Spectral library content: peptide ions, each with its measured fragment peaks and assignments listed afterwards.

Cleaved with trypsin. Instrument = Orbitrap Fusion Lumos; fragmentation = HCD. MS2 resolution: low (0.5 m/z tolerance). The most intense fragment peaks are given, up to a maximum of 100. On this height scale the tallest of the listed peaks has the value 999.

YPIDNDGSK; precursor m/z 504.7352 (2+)
(175.09 34);
(183.14 116);
(184.18 15);
(209.06 14);
(211.20 59);
(215.13 15);
(228.10 20);
(233.12 96) (a2+);
(234.15 32) (y2+);
(242.29 16);
(243.15 18);
(244.12 35);
(245.17 34);
(247.18 21);
(248.18 15);
(260.26 89);
(261.09 65);
(262.17 26);
(265.13 53);
(266.10 30);
(275.21 13);
(276.20 17);
(288.14 62);
(291.17 111) (y3+);
(292.24 17);
(293.24 16);
(294.15 18);
(300.02 22);
(301.03 17);
(326.19 30);
(341.26 14);
(357.49 29);
(358.24 52);
(359.25 152);
(360.21 70);
(361.13 16);
(374.34 22) (b3+);
(375.28 26);
(388.27 15);
(389.22 67) (y4-NH3+);
(390.22 44);
(391.20 15);
(401.10 14);
(406.29 32) (y4+);
(407.32 32);
(408.23 23);
(414.52 49);
(415.27 13);
(417.07 16);
(419.00 16);
(422.61 13);
(423.43 999) (y8++);
(425.28 20);
(439.60 50);
(440.30 24);
(446.80 14);
(470.18 14);
(472.35 20);
(486.37 108);
(487.32 127);
(488.31 79);
(489.22 35);
(495.49 204);
(496.33 29);
(502.26 15);
(520.27 89) (y5+);
(521.29 39) (y5+ isotope);
(555.27 55);
(556.24 19);
(568.28 14);
(600.47 33);
(601.46 45);
(602.28 15);
(617.32 39) (y6-H2O+);
(618.24 27);
(635.32 389) (y6+);
(636.28 125) (y6+ isotope);
(683.16 16);
(697.52 15);
(698.45 18);
(700.43 28);
(714.41 41);
(715.46 91);
(716.53 29);
(717.39 13);
(718.38 30) (b6+);
(719.19 13) (b6+ isotope);
(720.21 15);
(730.36 24) (y7-H2O+);
(731.39 14);
(748.38 466) (y7+);
(749.35 192) (y7+ isotope);
(750.09 20);
(758.35 14);
(763.42 16);
(764.38 19);
(827.44 19);
(828.40 25) (y8-NH3+);
(845.46 320) (y8+);
(846.47 167) (y8+ isotope)
Probability: 99%

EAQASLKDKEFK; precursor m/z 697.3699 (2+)
(173.08 116) (a2+);
(175.17 120);
(183.15 149) (b2-H2O+);
(200.08 154);
(215.07 174);
(218.15 159);
(243.24 171);
(244.15 404);
(294.24 435) (y2+);
(311.15 400) (b3-H2O+);
(313.26 125);
(329.16 167) (b3+);
(355.33 113);
(372.19 143) (a4+);
(400.11 132) (b4+);
(423.26 160) (y3+);
(424.21 114);
(445.46 158);
(454.17 201);
(455.18 164);
(460.30 113);
(465.27 125);
(469.15 152);
(471.36 206);
(483.24 158);
(497.45 121);
(510.18 181);
(516.24 113);
(523.31 127);
(524.34 149);
(525.47 119);
(533.42 228) (y9++ or y4-H2O+);
(546.42 114);
(551.37 289) (y4+);
(552.30 118) (y4+ isotope);
(566.45 129);
(568.25 139);
(569.10 117);
(573.30 114);
(577.03 146);
(579.25 119);
(581.31 163);
(582.22 163);
(583.48 234);
(588.23 206);
(589.07 349);
(590.04 180);
(597.50 295) (y10++);
(600.21 117);
(601.62 151);
(607.96 156);
(617.40 770);
(623.44 134);
(627.20 118);
(632.78 240);
(633.42 456);
(634.32 116);
(636.26 243);
(638.21 129);
(639.35 311);
(643.12 188);
(644.09 134);
(648.32 644);
(651.29 133);
(656.33 121);
(657.40 144);
(662.33 207);
(666.41 314) (y5+);
(667.54 163) (y5+ isotope);
(669.39 114);
(670.87 149);
(677.50 119);
(679.55 776);
(680.36 287);
(683.55 120);
(688.32 999) (p-H2O++);
(688.98 781);
(693.58 152);
(740.27 120);
(794.54 217) (y6+);
(795.47 181);
(843.50 267) (b8+);
(848.44 155);
(907.59 260) (y7+);
(908.49 260);
(919.44 225);
(922.43 369);
(994.52 575) (y8+);
(995.62 240) (y8+ isotope);
(1019.42 117);
(1037.45 146);
(1047.71 118);
(1063.60 119);
(1064.52 118);
(1065.58 516) (y9+);
(1066.63 187) (y9+ isotope);
(1082.56 186) (b10-H2O+);
(1100.51 246) (b10+);
(1149.66 168);
(1198.49 138)
Probability: 99%

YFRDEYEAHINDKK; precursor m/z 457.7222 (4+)
(209.13 66);
(226.28 52);
(244.10 47);
(257.17 65);
(258.17 59);
(265.15 69);
(275.23 286) (y2+);
(283.21 143) (a2+);
(284.17 56);
(302.81 46);
(313.75 45);
(320.12 54);
(338.15 58);
(342.29 87);
(356.27 44);
(358.23 59);
(359.22 47);
(377.81 171) (y6++);
(393.35 116);
(396.68 46);
(401.17 62);
(404.54 55);
(406.23 90);
(411.78 68);
(413.38 129) (y7++);
(414.27 53);
(419.22 55);
(420.13 113);
(420.84 58);
(423.87 112);
(425.83 54);
(431.53 53);
(451.36 84);
(468.63 113);
(477.99 89) (y8++);
(480.12 68);
(486.34 54) (y4-H2O+);
(489.14 94);
(495.32 46);
(500.67 99);
(501.37 91);
(502.47 45);
(504.32 198) (y4+);
(506.78 187) (y12+++);
(510.94 236);
(520.29 59);
(524.86 315);
(525.79 51);
(537.36 47);
(543.91 92);
(548.34 112);
(549.95 532);
(550.72 76);
(551.36 79);
(555.93 999) (y13+++);
(557.06 82);
(559.15 80);
(561.23 47);
(565.35 45);
(567.64 84);
(581.46 74);
(582.39 76) (b4+);
(583.34 45);
(589.57 54);
(604.48 55);
(606.47 73);
(617.39 236) (y5+);
(618.35 86) (y5+ isotope);
(622.30 63);
(623.04 109);
(638.52 115);
(680.27 54);
(683.35 68);
(686.96 174);
(688.08 48);
(693.33 52) (b5-H2O+);
(694.33 70);
(695.77 327);
(696.50 460);
(697.61 48);
(711.37 164) (b5+);
(712.32 71) (b5+ isotope);
(736.37 45);
(754.50 99) (y6+);
(760.04 174);
(760.87 49);
(764.41 46);
(769.07 123);
(808.23 44);
(840.40 185);
(841.45 97);
(874.45 47) (b6+);
(883.47 60);
(884.33 45);
(911.45 319);
(912.42 135);
(1048.48 69);
(1049.45 59);
(1074.69 96);
(1075.61 60)
Probability: 99%